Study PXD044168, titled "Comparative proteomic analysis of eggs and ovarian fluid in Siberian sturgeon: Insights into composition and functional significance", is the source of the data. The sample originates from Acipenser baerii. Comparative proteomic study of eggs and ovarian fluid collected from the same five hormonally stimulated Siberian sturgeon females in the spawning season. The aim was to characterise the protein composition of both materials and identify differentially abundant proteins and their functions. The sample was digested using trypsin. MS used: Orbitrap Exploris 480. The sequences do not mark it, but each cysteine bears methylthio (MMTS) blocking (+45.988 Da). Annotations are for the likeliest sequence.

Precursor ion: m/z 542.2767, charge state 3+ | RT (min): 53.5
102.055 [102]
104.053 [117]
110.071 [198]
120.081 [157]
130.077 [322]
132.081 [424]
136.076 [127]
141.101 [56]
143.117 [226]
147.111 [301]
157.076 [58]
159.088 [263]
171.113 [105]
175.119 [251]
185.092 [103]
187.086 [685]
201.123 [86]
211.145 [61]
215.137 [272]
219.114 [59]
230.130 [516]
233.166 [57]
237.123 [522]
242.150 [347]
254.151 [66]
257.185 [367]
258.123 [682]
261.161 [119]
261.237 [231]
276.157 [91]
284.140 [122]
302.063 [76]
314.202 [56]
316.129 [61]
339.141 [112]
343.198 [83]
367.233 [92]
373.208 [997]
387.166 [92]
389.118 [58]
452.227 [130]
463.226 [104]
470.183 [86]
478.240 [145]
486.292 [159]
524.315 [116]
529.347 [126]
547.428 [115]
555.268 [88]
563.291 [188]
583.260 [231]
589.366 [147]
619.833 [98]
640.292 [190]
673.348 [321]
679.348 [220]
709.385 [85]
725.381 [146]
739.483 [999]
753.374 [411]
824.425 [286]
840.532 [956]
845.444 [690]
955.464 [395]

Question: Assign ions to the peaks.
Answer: y1 = 147.11; y2 = 276.16; y3 = 373.21; y4 = 486.29; y7 = 824.43; y8 = 955.46; y8²⁺ = 478.24; y10²⁺ = 563.29; y11²⁺ = 619.83; b2 = 258.12; b3 = 387.17; a2 = 230.13; internal-NSH = 339.14; internal-NSHI = 452.23; internal-MNSH = 470.18; immonium E = 102.06; immonium M = 104.05; immonium H = 110.07

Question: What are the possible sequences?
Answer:
  AWELGLMNSHIPEK - confident, 99%